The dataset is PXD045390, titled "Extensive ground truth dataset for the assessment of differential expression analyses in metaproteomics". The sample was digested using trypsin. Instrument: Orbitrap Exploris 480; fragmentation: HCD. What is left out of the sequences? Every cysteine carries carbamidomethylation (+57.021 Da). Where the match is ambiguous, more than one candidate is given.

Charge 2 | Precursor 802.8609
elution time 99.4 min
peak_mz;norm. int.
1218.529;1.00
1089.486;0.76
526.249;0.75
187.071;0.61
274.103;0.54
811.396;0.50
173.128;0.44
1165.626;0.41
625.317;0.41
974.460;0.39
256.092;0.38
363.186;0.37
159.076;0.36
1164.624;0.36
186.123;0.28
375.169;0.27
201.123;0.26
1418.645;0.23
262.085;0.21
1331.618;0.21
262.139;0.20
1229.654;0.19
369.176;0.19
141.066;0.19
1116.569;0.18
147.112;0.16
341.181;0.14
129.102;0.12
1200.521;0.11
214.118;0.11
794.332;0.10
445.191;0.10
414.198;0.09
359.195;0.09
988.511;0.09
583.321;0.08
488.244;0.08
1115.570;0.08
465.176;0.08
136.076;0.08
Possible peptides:
#1 GESLEDYWVYTDK (99%)
PTMs: none; Molecular formula: C73H101N15O26; Theoretical neutral mass: 1603.7042 Da; Mass error: +1.9 ppm; Bond coverage: 11 of 12; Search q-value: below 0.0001; Order not fixed by the main ion series: G1-E2
Annotation: 129.102 -> y1-18, 136.076 -> Imm-Y, 147.112 -> y1, 159.076 -> a2, 173.128 -> int. SL-28, 187.071 -> b2, 201.123 -> int. SL, 256.092 -> b3-18, 262.139 -> y2, 274.103 -> b3, 363.186 -> y3, 369.176 -> b4-18, 445.191 -> int. SLED, 465.176 -> int. DYW, 526.249 -> y4, 625.317 -> y5, 811.396 -> y6, 974.460 -> y7, 1089.486 -> y8, 1200.521 -> y9-18, 1218.529 -> y9, 1331.618 -> y10, 1418.645 -> y11